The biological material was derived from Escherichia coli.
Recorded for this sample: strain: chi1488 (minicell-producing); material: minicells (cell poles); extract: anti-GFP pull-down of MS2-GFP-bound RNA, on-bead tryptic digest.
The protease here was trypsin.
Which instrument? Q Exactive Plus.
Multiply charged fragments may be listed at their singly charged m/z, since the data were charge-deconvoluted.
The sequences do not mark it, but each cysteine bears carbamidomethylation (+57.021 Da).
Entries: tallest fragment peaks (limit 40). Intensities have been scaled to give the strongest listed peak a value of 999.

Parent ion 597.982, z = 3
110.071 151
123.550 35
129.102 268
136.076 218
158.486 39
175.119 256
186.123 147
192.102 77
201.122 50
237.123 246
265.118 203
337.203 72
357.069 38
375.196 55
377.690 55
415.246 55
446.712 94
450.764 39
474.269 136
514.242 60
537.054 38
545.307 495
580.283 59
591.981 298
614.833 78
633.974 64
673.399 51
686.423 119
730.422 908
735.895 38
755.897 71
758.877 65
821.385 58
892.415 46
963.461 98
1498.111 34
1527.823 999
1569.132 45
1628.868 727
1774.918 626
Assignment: YTGNKDAAAAVGKAVAER
Reliability: 99%
Not ruled out: -
Mods: none | Formula: C76H126N24O26 | Share of listed intensity explained: 75% | Cleavages seen: 13 of 17 | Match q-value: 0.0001 | Measured neutral mass: 1790.924 Da | Order taken from the database: N4-K5, D6-A8, A16-E17
Fragment ions: 136.076 Imm-Y; 175.119 y1; 186.123 internal GK; 237.123 a2; 265.118 b2; 337.203 y6(2+); 375.196 y3; 415.246 y8(2+); 446.712 b9(2+); 450.764 y9(2+); 474.269 y4; 545.307 y5; 591.981 parent-H2O(3+); 614.833 y13(2+); 673.399 y6; 730.422 y7; 735.895 y15(2+); 755.897 y16-NH3(2+); 821.385 b8; 892.415 b9; 963.461 b10; 1527.823 y16; 1628.868 y17